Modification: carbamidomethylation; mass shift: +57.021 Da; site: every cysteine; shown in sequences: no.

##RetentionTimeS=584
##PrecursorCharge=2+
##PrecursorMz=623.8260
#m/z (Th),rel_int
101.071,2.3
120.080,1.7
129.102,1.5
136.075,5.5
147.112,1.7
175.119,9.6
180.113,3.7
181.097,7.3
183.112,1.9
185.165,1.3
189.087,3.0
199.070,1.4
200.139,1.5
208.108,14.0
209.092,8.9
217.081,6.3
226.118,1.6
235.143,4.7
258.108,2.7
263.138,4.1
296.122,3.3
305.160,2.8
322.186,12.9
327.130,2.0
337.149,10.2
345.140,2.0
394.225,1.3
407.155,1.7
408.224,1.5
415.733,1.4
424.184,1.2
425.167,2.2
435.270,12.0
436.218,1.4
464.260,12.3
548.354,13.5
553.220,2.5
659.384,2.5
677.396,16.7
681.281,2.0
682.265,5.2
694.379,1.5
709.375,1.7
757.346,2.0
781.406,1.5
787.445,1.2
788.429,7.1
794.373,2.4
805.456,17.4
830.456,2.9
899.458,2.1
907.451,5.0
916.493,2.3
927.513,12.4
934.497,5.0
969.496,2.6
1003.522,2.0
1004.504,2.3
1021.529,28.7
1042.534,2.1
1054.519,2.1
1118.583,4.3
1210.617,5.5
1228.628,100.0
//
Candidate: QPSEQELLFR (0.99)
Theoretical neutral mass: 1245.6354 Da
Intensity explained: 52%
Backbone bonds with an ion: 9 of 9
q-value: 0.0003
Assignments: a1 101.071, imm F 120.080, y1 175.119, int(SE-CO) 189.087, int(SE-H2O) 199.070, b2-H2O 208.108, b2-NH3 209.092, int(SE) 217.081, b2 226.118, int(EQ) 258.108, b3-NH3 296.122, y2-NH3 305.160, y2 322.186, int(SEQ-H2O) 327.130, int(SEQ) 345.140, y6-H2O++ 394.225, b4-H2O 424.184, b4-NH3 425.167, y3 435.270, y4 548.354, b5-NH3 553.220, y5-H2O 659.384, y5 677.396, b6-H2O 681.281, b6-NH3 682.265, y6-H2O 787.445, y6-NH3 788.429, b7-H2O 794.373, y6 805.456, b8-H2O 907.451, y7-H2O 916.493, y7 934.497, y8-H2O 1003.522, y8-NH3 1004.504, y8 1021.529, b9-H2O 1054.519, y9 1118.583

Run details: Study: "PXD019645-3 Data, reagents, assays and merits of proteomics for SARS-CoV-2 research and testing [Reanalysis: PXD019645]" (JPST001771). Sample details: material: cells. Digest: trypsin. The peptides were measured on Orbitrap Fusion Lumos.